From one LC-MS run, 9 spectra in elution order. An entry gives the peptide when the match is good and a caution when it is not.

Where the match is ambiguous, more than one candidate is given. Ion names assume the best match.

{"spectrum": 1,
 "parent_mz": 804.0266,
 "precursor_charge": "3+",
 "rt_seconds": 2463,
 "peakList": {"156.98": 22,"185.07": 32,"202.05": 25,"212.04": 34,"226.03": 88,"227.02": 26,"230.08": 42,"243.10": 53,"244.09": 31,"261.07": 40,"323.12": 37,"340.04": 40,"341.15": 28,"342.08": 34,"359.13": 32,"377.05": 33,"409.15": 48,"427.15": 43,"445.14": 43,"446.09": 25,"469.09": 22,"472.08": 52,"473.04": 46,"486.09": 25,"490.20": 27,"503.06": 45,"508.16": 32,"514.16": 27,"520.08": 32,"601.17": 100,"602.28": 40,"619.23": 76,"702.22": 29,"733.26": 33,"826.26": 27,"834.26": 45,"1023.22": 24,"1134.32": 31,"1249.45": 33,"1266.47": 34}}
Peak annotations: 261.07 is y2; 503.06 is y4; 733.26 is y6; 834.26 is y7; 1266.47 is y11; 230.08 is b2; 377.05 is b3; 490.20 is b4; 619.23 is b5; 243.10 is y2-H2O; 486.09 is y4-NH3; 212.04 is b2-H2O; 826.26 is b7-H2O; 202.05 is a2; 601.17 is y5-NH3 or b5-H2O
Sequence: QTFLEPQNSVSSEETDDNKQN, probability 90%
Monoisotopic mass: 2409.0568 Da
Intensity explained: 42%
Backbone bonds with an ion: 9 of 20
Residues the ladder does not order: Q1-T2, P6-V10, S11-E14, N18-K19, Q20-N21

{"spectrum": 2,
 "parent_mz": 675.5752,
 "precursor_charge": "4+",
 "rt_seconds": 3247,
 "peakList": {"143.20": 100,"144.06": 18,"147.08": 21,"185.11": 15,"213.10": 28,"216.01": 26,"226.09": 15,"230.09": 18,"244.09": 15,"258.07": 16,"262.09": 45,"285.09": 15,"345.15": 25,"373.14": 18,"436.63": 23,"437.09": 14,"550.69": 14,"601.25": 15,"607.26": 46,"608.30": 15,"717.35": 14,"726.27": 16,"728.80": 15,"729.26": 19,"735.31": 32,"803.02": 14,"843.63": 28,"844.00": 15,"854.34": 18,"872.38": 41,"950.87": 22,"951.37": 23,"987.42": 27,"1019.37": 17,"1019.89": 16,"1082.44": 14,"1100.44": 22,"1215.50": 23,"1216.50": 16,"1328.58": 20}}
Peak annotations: 147.08 is y1; 262.09 is y2; 607.26 is y5; 735.31 is y6; 872.38 is y7; 436.63 is y7++; 987.42 is y8; 1100.44 is y9; 550.69 is y9++; 1215.50 is y10; 1328.58 is y11; 728.80 is y12++; 951.37 is y16++; 1019.37 is y17++; 844.00 is y21+++; 258.07 is b2; 244.09 is y2-H2O; 373.14 is y3-H2O; 717.35 is y6-H2O; 854.34 is y7-H2O; 1082.44 is y9-H2O; 143.20 is a1; 230.09 is a2; 608.30 is y5 M+1; 1216.50 is y10 M+1
Sequence: (cam)-LSQEFHSLEDKLDLDHKSEEDK, probability 80%

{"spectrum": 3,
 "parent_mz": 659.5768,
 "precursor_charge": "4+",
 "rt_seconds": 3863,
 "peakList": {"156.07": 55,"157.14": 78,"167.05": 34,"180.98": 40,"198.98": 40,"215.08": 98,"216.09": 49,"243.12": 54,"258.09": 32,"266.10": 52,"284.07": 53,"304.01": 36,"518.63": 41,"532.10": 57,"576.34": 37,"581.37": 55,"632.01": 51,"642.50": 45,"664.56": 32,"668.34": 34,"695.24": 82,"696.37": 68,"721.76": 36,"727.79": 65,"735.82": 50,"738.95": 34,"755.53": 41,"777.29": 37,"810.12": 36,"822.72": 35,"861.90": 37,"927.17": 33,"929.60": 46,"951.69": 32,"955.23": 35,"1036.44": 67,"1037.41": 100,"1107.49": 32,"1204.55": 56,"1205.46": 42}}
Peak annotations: 532.10 is y4; 1036.44 is y8; 518.63 is y8++; 1107.49 is y9; 1204.55 is y10; 735.82 is y18+++; 284.07 is b3; 167.05 is b2-H2O; 266.10 is b3-H2O; 695.24 is y5 or y12++; 1205.46 is y10 M+1
Sequence: SPVFLYEDH(cam)TGKPAPEDYPLFR, probability 25%; else SPVFLYEDHTGK(cam)PAPEDYPLFR, probability 5%
The site of the modification is ambiguous.

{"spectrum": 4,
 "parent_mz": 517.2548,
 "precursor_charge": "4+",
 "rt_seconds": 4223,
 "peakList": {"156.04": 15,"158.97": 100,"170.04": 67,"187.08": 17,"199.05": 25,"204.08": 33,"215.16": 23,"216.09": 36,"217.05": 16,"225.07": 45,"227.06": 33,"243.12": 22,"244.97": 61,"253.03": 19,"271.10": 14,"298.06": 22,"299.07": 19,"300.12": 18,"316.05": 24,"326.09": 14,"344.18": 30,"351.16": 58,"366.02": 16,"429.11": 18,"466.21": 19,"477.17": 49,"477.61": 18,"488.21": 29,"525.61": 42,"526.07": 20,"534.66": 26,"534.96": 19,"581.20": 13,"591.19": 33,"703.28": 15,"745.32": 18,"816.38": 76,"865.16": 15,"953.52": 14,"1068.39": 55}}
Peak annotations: 204.08 is y2; 351.16 is y3; 488.21 is y4; 745.32 is y6; 816.38 is y7; 953.52 is y8; 477.17 is y8++; 1068.39 is y9; 534.66 is y9++; 591.19 is y10++; 244.97 is b2; 344.18 is b3; 187.08 is y2-NH3; 703.28 is y12-H2O++; 227.06 is b2-H2O; 326.09 is b3-H2O; 316.05 is a3; 158.97 is imm W
Sequence: EDVIWELLN(deam)HAQEHFGK, probability 95%
Monoisotopic mass: 2064.9905 Da
Intensity explained: 57%
Backbone bonds with an ion: 10 of 16
Residues the ladder does not order: E1-D2, I4-L7, Q12-E13, G16-K17

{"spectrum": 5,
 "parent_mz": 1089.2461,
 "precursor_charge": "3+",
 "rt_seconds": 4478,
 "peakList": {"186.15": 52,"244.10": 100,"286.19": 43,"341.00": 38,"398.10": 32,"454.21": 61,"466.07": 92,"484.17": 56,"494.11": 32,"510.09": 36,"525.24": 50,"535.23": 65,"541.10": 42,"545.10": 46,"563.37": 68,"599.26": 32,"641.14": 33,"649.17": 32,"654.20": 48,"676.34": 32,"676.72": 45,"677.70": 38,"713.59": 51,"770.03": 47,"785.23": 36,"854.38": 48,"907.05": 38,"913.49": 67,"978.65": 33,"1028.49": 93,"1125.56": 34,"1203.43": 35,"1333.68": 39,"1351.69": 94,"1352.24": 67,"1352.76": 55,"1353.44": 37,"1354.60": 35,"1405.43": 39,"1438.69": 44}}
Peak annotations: 244.10 is y2; 454.21 is y4; 525.24 is y5; 654.20 is y6; 854.38 is y8; 1351.69 is y13; 676.34 is y13++; 1438.69 is y14; 907.05 is y18++; 1352.24 is y27++; 186.15 is b1; 913.49 is b8; 1028.49 is b9; 1125.56 is y11 or b10
Sequence: (cam)-KYTLPPGVDPTQVSSSLSPEGTLTVEAPLPK, probability 75%; else K(cam)YTLPPGVDPTQVSSSLSPEGTLTVEAPLPK, probability 15%
The site of the modification is ambiguous.

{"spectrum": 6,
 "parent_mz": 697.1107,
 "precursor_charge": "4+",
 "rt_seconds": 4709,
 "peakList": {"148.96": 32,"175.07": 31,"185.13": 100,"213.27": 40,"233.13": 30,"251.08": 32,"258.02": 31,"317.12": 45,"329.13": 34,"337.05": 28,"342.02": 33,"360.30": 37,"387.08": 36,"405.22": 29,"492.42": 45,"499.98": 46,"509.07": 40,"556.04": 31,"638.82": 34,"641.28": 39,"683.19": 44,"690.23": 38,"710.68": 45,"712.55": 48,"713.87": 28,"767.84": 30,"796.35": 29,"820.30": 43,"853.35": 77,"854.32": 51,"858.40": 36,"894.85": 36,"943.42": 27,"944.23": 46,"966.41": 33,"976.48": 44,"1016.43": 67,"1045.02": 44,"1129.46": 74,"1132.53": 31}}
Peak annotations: 175.07 is y1; 360.30 is y3; 683.19 is y5; 796.35 is y6; 853.35 is y7; 1016.43 is y8; 1129.46 is y9; 858.40 is y13++; 943.42 is y15-H2O++; 185.13 is a2; 854.32 is y7 M+1
Sequence: VLVSGLEPSTSYEFFLYGLH(cam)EGKR, probability 30%; else VLVSGLEPSTSYEFFLYGLHE(cam)GKR, probability 5%
The site of the modification is ambiguous.

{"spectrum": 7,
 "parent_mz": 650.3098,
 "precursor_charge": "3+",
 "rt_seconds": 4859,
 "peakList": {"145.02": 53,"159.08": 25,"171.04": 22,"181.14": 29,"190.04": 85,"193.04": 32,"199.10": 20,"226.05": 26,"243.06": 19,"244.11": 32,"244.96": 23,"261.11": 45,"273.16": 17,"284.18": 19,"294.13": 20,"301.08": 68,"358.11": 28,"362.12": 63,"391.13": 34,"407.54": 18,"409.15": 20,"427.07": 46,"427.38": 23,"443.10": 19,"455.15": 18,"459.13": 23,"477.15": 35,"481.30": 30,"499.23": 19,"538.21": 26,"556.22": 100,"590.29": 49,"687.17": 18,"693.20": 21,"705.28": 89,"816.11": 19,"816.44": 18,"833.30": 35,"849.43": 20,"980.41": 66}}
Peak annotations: 261.11 is y2; 362.12 is y3; 477.15 is y4; 590.29 is y5; 705.28 is y6; 833.30 is y7; 980.41 is y8; 301.08 is b2; 499.23 is b4; 243.06 is y2-H2O; 244.11 is y2-NH3; 459.13 is y4-H2O; 538.21 is y9-H2O++; 145.02 is a1; 273.16 is a2
Sequence: (cam)-DQPTIDEIFQDLDTNK, probability 65%; else D(cam)QPTIDEIFQDLDTNK, probability 5%
The site of the modification is ambiguous.

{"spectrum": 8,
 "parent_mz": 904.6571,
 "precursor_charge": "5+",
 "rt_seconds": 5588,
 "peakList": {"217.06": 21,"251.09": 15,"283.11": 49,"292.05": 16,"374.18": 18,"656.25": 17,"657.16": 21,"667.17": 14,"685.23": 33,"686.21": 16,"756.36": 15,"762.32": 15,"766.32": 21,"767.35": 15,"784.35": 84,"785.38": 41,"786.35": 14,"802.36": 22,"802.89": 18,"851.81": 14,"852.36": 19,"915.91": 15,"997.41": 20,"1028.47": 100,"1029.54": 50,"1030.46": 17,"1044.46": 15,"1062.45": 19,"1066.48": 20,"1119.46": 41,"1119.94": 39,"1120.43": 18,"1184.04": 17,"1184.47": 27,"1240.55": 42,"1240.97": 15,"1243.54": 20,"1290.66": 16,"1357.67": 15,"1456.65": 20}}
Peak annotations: 1028.47 is y8; 1243.54 is y10; 1357.67 is y11; 1456.65 is y12; 802.36 is y13++; 852.36 is y14++; 915.91 is y15++; 997.41 is y16++; 1062.45 is y17++; 1184.47 is y19++; 1240.55 is y20++; 251.09 is b2; 685.23 is b6; 784.35 is b7; 1066.48 is b10; 656.25 is b12++; 667.17 is b6-H2O; 766.32 is b7-H2O; 756.36 is a7; 1119.46 is y18++ or y27+++; 686.21 is b6 M+1; 785.38 is b7 M+1; 1029.54 is y8 M+1
Sequence: LHTDAFVPGQPFELQFLVLEN(deam)EYQVFVNSKPIC(cam)QFAHR, probability 80%

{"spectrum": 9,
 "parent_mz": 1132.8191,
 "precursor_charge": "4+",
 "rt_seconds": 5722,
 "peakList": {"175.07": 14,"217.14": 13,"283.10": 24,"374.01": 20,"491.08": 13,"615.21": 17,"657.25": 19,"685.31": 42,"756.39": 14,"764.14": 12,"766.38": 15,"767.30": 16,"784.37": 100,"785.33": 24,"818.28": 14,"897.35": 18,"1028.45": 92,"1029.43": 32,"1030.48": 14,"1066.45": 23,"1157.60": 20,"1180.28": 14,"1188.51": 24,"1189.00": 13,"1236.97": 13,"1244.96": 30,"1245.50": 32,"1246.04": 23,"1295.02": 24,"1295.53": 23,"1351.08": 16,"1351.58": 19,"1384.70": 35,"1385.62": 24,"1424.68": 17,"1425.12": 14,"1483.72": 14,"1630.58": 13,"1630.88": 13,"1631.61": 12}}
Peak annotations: 175.07 is y1; 818.28 is y6; 1028.45 is y8; 1384.70 is y11; 1483.72 is y12; 1630.88 is y13; 1188.51 is y19++; 1244.96 is y20++; 1295.02 is y21++; 1351.58 is y22++; 1424.68 is y23++; 685.31 is b6; 784.37 is b7; 1066.45 is b10; 766.38 is b7-H2O; 767.30 is b7-NH3; 657.25 is a6; 756.39 is a7; 785.33 is b7 M+1; 1029.43 is y8 M+1; 1385.62 is y11 M+1
Sequence: LHTDAFVPGQPFELQFLVLEN(-nh3)EYQVFVNNKPIC(cam)QFAHR, probability 20%; else LHTDAFVPGQPFELQFLVLENEYQ(-nh3)VFVNNKPIC(cam)QFAHR, probability 15%
The site of the modification is ambiguous.

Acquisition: The protease used was trypsin. The experiment used HCD for fragmentation. MS2 resolution: low (0.5 m/z tolerance).